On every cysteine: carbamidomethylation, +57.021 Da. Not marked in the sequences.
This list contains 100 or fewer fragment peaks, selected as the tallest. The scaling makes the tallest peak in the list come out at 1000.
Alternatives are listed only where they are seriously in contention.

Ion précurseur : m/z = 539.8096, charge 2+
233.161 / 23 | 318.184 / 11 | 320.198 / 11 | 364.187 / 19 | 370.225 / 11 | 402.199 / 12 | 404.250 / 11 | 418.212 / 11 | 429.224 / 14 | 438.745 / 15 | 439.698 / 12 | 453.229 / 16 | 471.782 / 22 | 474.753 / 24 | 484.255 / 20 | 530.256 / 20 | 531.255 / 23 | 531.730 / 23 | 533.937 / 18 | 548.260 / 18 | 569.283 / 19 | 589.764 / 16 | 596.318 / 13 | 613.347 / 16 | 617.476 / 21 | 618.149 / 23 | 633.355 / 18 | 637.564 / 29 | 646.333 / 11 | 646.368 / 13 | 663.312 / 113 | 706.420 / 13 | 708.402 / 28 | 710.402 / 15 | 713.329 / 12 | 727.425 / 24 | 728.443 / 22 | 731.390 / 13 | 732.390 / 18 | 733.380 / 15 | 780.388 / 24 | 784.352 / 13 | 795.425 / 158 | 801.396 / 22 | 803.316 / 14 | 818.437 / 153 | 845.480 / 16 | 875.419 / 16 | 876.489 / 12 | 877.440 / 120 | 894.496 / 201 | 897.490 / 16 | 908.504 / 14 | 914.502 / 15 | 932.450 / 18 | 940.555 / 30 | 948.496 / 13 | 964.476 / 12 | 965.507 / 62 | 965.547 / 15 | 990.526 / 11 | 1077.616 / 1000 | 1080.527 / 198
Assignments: 708.40 y5, 795.43 y6 +S, 894.50 y7 +V, 965.55 y8 +A, 732.39 b6, 845.48 b7 +I, 876.49 y7-H2O, 438.75 y7-H2O++, 948.50 y8-NH3, 474.75 y8-NH3++, 914.50 b8-H2O
Peptide candidates:
1) LAVSK[+86.0368]M[+15.9949]ISK (85%)
Formula: C47H87N11O15S
Theoretical neutral mass: 1077.6104 Da
Error: -5.3 ppm
Protein match: Coatomer subunit gamma-1 (Copg1, Q9QZE5)
Residues: 209-217
Species: Mus musculus
Observed mass: 1077.605 Da
Order not shown by the fragments: K5-M6, S8-K9

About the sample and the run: organism=Mus musculus. The sample: material: kidney. The digesting enzyme was trypsin. Instrument of acquisition: timsTOF Pro. Where isotope peaks gave a fragment's charge, it was converted to its singly charged m/z.